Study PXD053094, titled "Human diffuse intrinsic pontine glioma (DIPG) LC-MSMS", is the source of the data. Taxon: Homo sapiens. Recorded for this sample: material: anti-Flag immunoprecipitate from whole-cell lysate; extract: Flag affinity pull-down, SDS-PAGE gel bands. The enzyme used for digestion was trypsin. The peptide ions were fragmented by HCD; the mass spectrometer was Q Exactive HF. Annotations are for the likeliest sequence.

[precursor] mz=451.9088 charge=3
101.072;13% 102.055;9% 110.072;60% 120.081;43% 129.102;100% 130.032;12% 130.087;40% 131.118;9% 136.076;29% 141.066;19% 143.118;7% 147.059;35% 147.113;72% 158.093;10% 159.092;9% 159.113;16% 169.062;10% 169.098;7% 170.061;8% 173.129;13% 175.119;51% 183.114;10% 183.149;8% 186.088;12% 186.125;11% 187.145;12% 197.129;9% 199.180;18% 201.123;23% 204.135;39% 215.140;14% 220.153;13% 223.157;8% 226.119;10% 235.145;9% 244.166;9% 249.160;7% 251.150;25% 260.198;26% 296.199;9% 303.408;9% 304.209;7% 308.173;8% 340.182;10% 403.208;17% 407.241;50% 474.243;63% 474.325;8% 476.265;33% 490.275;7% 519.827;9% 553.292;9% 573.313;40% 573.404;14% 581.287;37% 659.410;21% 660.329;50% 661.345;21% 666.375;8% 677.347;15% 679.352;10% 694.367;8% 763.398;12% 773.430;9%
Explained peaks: 110.072 imm(H) | 158.093 y1-NH3 | 175.119 y1 | 223.157 a2 | 251.150 b2 | 308.173 b3 | 403.208 y3 | 407.241 b4 | 474.243 y4 | 476.265 b9++ | 553.292 a5 | 573.313 y5 | 581.287 b5 | 666.375 a6 | 694.367 b6 | 763.398 b7-H2O | 773.430 y7
Candidate: HIGVC[+71.0371]ISVANNR
Chance of being right: 45%
Close rivals: HLGVC[+71.0371]ISVANNR (confidence 45%)
Precursor neutral mass: 1352.705 Da